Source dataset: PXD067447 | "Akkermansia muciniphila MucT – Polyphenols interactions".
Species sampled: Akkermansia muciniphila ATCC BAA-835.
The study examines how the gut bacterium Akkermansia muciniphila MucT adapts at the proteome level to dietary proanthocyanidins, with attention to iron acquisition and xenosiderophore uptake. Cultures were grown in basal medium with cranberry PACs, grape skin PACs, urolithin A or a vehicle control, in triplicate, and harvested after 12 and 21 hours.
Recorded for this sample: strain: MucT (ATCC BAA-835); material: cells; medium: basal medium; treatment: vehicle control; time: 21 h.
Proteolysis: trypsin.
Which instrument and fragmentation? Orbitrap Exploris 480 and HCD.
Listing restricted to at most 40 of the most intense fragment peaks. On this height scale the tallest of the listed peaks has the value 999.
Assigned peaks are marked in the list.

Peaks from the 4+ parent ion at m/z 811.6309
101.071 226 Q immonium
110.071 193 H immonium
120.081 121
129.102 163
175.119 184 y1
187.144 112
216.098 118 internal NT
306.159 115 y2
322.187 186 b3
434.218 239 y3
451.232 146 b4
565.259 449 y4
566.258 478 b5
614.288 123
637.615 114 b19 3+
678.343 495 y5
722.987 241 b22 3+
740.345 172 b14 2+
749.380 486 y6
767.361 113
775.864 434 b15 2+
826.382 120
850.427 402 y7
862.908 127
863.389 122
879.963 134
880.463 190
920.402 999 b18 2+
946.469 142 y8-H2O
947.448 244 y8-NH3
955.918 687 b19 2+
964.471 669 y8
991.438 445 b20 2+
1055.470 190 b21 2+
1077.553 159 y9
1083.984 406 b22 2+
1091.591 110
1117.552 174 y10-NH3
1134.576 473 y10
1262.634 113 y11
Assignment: ALHEDPSNDRGSLSAACDAAQGLNTALMQMR - confident
Mods: none
Elemental formula: C130H215N43O48S3
Precursor error: +2.4 ppm
Bond coverage: 18 of 30
Source protein: Transcription antitermination protein NusB (nusB, B2UNF0)
Organism: Akkermansia muciniphila
Measured neutral mass: 3242.494 Da
Stretches of unproven order: A1-H3, P6-S14, A16-D18